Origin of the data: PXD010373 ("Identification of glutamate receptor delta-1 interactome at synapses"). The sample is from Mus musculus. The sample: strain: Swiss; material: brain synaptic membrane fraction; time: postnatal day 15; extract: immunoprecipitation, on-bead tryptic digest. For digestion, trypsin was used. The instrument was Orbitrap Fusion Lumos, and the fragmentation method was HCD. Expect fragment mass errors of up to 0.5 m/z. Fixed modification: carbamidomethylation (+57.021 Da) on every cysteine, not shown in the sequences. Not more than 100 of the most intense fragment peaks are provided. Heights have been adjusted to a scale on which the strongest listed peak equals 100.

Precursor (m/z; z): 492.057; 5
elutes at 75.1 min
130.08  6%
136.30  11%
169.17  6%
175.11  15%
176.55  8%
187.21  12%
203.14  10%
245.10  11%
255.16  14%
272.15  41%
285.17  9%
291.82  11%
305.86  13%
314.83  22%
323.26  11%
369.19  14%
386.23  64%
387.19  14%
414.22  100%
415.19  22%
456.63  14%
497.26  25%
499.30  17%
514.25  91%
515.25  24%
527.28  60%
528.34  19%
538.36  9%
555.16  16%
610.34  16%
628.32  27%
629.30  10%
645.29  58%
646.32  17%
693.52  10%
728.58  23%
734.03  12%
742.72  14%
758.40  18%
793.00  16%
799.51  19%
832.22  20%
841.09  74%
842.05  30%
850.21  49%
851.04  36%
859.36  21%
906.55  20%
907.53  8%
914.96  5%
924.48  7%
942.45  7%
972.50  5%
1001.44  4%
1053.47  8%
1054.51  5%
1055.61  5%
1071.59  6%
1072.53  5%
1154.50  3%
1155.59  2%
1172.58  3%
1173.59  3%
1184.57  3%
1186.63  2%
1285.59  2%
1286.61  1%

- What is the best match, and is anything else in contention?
  RAGELTEDEVERVITIMQNPR, very strong

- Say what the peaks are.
  y1 at 175.11, y2 at 272.15, y3 at 386.23, y4 at 514.25, y5 at 645.29, y5²⁺ at 323.26, y6 at 758.40, y7 at 859.36, y8 at 972.50, y9 at 1071.59, y12²⁺ at 728.58, y13²⁺ at 793.00, y15²⁺ at 914.96, b3 at 285.17, b4 at 414.22, b5 at 527.28, b6 at 628.32, b6²⁺ at 314.83, b9 at 1001.44, b12²⁺ at 693.52, b13²⁺ at 742.72, b14²⁺ at 799.51, y2-NH3 at 255.16, y3-NH3 at 369.19, y4-NH3 at 497.26, b13-H2O²⁺ at 734.03, b15-H2O²⁺ at 841.09, a5 at 499.30, b6-H2O or y15³⁺ at 610.34, b15²⁺ or y14²⁺ at 850.21, y3 iso1 at 387.19, b4 iso1 at 415.19, y4 iso1 at 515.25, b5 iso1 at 528.34, b6 iso1 at 629.30, y5 iso1 at 646.32, y9 iso1 at 1072.53

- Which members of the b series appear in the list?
  b3, b4, b5, b6, b9, b12, b13 and b14.

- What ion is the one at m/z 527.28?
  The peak at m/z 527.28 belongs to b5, i.e. the first 5 residues (RAGEL), charge 1+.

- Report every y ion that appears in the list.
  y1, y2, y3, y4, y5, y6, y7, y8, y9, y12, y13 and y15.

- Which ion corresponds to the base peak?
  At m/z 414.22: b4, corresponding to the first 4 residues (RAGE), charge 1+.